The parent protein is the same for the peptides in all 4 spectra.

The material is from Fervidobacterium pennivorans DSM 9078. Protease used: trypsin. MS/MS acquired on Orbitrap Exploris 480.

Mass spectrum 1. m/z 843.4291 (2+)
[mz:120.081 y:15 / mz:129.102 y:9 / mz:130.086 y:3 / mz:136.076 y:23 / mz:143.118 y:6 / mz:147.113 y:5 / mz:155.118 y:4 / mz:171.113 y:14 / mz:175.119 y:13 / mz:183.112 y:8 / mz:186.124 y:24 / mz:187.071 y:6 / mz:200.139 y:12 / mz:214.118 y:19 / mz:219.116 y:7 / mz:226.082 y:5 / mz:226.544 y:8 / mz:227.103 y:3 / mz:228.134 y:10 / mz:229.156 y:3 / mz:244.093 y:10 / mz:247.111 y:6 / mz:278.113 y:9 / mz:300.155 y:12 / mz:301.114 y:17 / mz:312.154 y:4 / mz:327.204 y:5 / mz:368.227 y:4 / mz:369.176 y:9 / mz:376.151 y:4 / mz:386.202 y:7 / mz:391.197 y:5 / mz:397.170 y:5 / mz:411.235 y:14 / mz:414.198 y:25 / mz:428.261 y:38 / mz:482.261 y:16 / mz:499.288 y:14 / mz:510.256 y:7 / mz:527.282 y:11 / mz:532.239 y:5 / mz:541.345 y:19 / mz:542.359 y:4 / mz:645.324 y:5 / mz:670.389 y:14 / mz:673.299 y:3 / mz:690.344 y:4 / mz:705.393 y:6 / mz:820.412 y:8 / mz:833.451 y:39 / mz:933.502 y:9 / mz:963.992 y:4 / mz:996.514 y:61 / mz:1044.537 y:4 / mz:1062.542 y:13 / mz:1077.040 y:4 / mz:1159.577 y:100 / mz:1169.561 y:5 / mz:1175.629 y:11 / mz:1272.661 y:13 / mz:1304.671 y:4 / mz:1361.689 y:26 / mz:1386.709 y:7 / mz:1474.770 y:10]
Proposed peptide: LGENIYYYEIPGVR
Probability correct: 0.99
What each peak is: 136.08 -> Imm-Y; 143.12 -> a2; 171.11 -> b2; 175.12 -> y1; 187.07 -> internal-GE; 200.14 -> internal-NI-CO; 226.08 -> internal-EN-H2O; 228.13 -> internal-NI; 244.09 -> internal-EN; 300.16 -> b3; 301.11 -> internal-GEN; 386.20 -> a4; 391.20 -> internal-NIY; 397.17 -> b4-NH3; 411.24 -> y4-NH3; 414.20 -> b4; 428.26 -> y4; 499.29 -> a5; 510.26 -> b5-NH3; 527.28 -> b5; 541.35 -> y5; 670.39 -> y6; 690.34 -> b6; 833.45 -> y7; 996.51 -> y8; 1159.58 -> y9; 1272.66 -> y10; 1386.71 -> y11

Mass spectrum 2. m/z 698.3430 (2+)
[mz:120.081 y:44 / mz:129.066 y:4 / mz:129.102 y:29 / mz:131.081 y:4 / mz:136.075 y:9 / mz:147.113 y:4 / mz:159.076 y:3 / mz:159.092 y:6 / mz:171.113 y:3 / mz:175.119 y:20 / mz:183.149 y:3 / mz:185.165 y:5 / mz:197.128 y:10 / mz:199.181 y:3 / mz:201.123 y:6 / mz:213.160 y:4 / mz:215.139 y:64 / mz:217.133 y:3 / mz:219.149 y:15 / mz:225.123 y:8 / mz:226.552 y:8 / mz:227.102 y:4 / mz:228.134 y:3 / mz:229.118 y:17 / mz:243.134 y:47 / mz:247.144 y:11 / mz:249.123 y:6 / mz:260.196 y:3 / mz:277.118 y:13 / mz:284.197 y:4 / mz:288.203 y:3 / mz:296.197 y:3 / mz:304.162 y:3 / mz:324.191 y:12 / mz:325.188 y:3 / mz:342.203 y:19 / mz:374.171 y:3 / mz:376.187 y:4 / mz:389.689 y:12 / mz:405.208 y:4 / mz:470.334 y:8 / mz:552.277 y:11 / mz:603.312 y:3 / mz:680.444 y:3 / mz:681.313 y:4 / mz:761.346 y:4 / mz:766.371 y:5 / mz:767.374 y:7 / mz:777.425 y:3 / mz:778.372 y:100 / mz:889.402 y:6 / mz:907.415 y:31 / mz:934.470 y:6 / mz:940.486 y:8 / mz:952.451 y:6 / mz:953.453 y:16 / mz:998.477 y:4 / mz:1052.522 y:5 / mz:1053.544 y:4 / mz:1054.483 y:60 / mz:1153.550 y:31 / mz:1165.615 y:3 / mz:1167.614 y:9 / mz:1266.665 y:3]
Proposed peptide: EIVFEPEFTER
Probability correct: 0.99
What each peak is: 120.08 -> Imm-F; 175.12 -> y1; 185.17 -> internal-IV-CO; 213.16 -> internal-IV; 215.14 -> a2; 219.15 -> internal-VF-CO; 225.12 -> b2-H2O; 227.10 -> internal-EP; 243.13 -> b2; 247.14 -> internal-VF; 249.12 -> internal-FT; 277.12 -> internal-FE; 304.16 -> y2; 324.19 -> b3-H2O; 342.20 -> b3; 374.17 -> internal-FEP; 376.19 -> internal-VFE; 389.69 -> y6^2+; 405.21 -> y3; 552.28 -> y4; 681.31 -> y5; 761.35 -> y6-NH3; 778.37 -> y6; 889.40 -> y7-H2O; 907.42 -> y7; 1054.48 -> y8; 1153.55 -> y9

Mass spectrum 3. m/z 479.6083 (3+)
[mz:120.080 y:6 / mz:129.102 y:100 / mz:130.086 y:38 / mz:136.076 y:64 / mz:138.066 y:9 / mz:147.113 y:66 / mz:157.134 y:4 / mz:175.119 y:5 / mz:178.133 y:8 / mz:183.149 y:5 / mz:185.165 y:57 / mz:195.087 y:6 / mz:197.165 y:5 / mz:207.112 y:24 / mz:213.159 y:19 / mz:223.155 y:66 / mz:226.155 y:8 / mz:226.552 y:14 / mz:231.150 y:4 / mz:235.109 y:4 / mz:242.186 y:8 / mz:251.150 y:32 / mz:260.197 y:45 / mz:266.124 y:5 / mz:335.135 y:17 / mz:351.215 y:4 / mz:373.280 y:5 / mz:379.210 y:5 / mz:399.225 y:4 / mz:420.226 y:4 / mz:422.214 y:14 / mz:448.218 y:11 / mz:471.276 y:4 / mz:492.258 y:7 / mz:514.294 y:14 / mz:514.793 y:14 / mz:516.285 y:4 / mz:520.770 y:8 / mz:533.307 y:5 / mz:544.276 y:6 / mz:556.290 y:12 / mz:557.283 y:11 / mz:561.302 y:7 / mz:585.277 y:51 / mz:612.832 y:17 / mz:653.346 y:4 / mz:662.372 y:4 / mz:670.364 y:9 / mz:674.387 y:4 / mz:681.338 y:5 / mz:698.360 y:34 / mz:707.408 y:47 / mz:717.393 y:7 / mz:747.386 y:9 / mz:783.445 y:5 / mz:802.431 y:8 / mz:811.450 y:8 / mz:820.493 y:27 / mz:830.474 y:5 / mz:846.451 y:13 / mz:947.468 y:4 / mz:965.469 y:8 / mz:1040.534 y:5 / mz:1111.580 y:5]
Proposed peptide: LVIAGHVDEKDLK
Probability correct: 0.99
What each peak is: 129.10 -> y1-H2O; 130.09 -> y1-NH3; 147.11 -> y1; 185.17 -> a2; 213.16 -> b2; 242.19 -> y2-H2O; 260.20 -> y2; 266.12 -> internal-AGH; 379.21 -> internal-IAGH; 492.26 -> y8^2+; 520.77 -> y9^2+; 556.29 -> y10^2+; 612.83 -> y11^2+; 662.37 -> y12^2+; 747.39 -> y6; 846.45 -> y7; 1040.53 -> y9; 1111.58 -> y10
Probably mixed in: HIGNYLLK (2+), giving 251.15 -> b2; 373.28 -> y3; 422.21 -> b4; 585.28 -> b5; 698.36 -> b6; 707.41 -> y6; 811.45 -> b7; 820.49 -> y7

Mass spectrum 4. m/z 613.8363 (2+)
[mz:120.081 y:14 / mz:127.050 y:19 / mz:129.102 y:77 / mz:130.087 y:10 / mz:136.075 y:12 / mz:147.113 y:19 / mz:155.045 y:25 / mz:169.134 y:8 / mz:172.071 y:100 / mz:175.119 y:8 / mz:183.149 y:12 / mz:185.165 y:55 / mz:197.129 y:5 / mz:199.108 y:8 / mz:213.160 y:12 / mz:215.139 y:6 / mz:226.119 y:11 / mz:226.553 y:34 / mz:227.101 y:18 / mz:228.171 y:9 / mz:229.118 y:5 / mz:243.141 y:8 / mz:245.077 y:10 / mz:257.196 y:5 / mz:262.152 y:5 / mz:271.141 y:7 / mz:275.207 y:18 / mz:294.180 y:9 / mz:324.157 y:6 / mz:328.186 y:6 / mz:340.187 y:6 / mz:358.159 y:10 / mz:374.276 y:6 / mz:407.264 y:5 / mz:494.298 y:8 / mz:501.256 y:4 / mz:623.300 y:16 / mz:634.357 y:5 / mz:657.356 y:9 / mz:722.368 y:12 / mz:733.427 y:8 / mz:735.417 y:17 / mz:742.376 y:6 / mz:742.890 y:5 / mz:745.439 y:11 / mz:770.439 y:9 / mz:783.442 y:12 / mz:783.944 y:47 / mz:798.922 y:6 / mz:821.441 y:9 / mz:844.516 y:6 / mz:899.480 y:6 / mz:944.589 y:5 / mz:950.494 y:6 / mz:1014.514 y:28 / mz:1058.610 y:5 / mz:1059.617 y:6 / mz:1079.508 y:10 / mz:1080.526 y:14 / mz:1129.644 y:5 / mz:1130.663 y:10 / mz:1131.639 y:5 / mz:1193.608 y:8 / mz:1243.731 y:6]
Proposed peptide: LVDELYSLFK
Probability correct: 0.99
What each peak is: 120.08 -> Imm-F; 129.10 -> y1-H2O; 130.09 -> y1-NH3; 136.08 -> Imm-Y; 147.11 -> y1; 185.17 -> a2; 213.16 -> b2; 294.18 -> y2; 328.19 -> b3; 358.16 -> internal-DEL; 407.26 -> y3; 494.30 -> y4; 657.36 -> y5; 770.44 -> y6; 899.48 -> y7; 1014.51 -> y8
Probably mixed in: GNVPPELADVVEEIVKK (3+), giving 172.07 -> b2; 271.14 -> b3; 275.21 -> y2; 374.28 -> y3; 745.44 -> y6; 844.52 -> y7; 1058.61 -> y9; 1129.64 -> y10

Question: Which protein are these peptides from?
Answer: Zn-dependent peptidase (Ferpe_0192, H9UA00).

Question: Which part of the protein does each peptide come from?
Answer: LGENIYYYEIPGVR (19-32), EIVFEPEFTER (114-124), LVIAGHVDEKDLK (195-207), LVDELYSLFK (318-327).

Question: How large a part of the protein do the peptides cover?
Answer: 48/421 residues (11%).